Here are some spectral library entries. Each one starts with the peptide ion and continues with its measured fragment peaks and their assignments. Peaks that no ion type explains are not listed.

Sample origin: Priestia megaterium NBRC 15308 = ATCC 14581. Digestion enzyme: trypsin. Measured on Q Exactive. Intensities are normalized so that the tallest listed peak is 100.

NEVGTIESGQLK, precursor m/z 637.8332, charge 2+
101.071 6.7 [imm. Q]; 102.055 39.2 [imm. E]; 129.102 23.4 [y1-H2O]; 130.086 14.7 [y1-NH3]
145.060 5.5 [internal-SG]; 147.113 19.0 [y1]; 158.092 10.6 [internal-GQ-CO]; 186.087 15.2 [internal-GQ]
216.097 100.0 [a2]; 226.082 75.9 [b2-H2O]; 227.065 10.1 [b2-NH3]; 244.092 98.6 [b2]
325.149 12.4 [b3-H2O]; 326.134 14.9 [b3-NH3]; 343.162 42.0 [b3]; 371.227 7.8 [y3-NH3]
386.202 7.9 [internal-SGQL]; 388.256 7.6 [y3]; 445.275 8.5 [y4]; 532.307 23.7 [y5]
643.335 10.3 [y6-H2O]; 661.347 22.0 [y6]; 932.500 15.7 [y9]
How sure: 99%

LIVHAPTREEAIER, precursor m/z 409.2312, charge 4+
158.092 6.0 [y1-NH3]; 175.119 47.9 [y1]; 181.108 18.7 [internal-HA-CO]; 199.180 24.9 [a2]
209.103 30.2 [internal-HA]; 209.139 6.4 [internal-VH-CO]; 227.176 5.1 [b2]; 237.134 25.4 [internal-VH]
304.161 4.5 [y2]; 308.172 5.6 [internal-VHA]; 350.219 6.7 [internal-IVH]; 488.283 12.5 [y4]
541.781 4.4 [y9-H2O²⁺]; 577.304 3.8 [y10-H2O²⁺]; 613.294 3.7 [internal-PTREE]; 617.321 4.7 [y5]
684.327 8.7 [internal-PTREEA]; 746.368 7.3 [y6]; 902.466 4.0 [y7]; 1003.515 9.8 [y8]
1083.542 15.8 [y9-NH3]; 1100.568 100.0 [y9]; 1154.583 7.2 [y10-NH3]; 1171.606 92.1 [y10]
1308.663 54.6 [y11]
How sure: 99%

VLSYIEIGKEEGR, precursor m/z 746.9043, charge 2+
112.087 2.9 [imm. R-NH3]; 136.076 38.7 [imm. Y]; 158.093 3.7 [y1-NH3]; 175.119 19.1 [y1]
185.165 55.7 [a2]; 186.124 5.1 [internal-GK]; 201.123 5.8 [internal-LS]; 213.159 46.6 [b2]
215.138 3.1 [internal-IE-CO]; 223.107 34.0 [internal-SY-CO]; 232.140 31.9 [y2]; 243.134 14.2 [internal-IE]
251.102 37.8 [internal-SY]; 282.182 40.3 [b3-H2O]; 300.192 21.6 [b3]; 346.176 17.1 [internal-LSY-H2O]
361.182 26.9 [y3]; 364.186 17.7 [internal-LSY]; 445.245 9.3 [b4-H2O]; 450.231 4.2 [y8-H2O²⁺]
490.224 12.2 [y4]; 493.232 5.5 [internal-SYIE]; 515.777 5.6 [y9²⁺]; 597.306 8.3 [y10²⁺]
618.321 11.7 [y5]; 658.315 3.2 [y6-NH3]; 675.341 100.0 [y6]; 788.422 67.3 [y7]
899.447 24.8 [y8-H2O]; 917.468 77.2 [y8]; 1030.550 35.9 [y9]; 1193.616 7.3 [y10]
1280.632 11.0 [y11]
How sure: 99%

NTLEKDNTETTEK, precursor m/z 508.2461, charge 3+
129.102 100.0 [y1-H2O]; 130.086 36.0 [y1-NH3]; 147.113 30.9 [y1]; 185.092 10.9 [internal-TT-H2O]
187.144 19.1 [internal-TL-CO]; 188.103 30.3 [a2]; 197.128 22.9 [internal-TL-H2O]; 198.087 8.4 [b2-H2O]
199.071 4.4 [b2-NH3]; 203.102 8.0 [internal-TT]; 213.087 7.1 [internal-TE-H2O]; 215.139 16.6 [internal-TL]
216.098 23.9 [b2]; 231.097 8.4 [internal-TE]; 258.145 29.3 [y2-H2O]; 276.155 14.0 [y2]
311.169 4.2 [b3-H2O]; 355.161 6.8 [internal-EKD-H2O]; 373.171 3.4 [internal-EKD]; 377.203 21.8 [y3]
478.251 44.0 [y4]; 607.292 18.1 [y5]; 708.339 8.1 [y6]; 805.354 4.7 [y7-NH3]
822.378 16.2 [y7]; 919.395 5.5 [y8-H2O]; 920.400 6.4 [y8-H2O isotope]; 937.410 28.0 [y8]
1065.504 21.4 [y9]; 1176.545 20.2 [y10-H2O]
How sure: 99%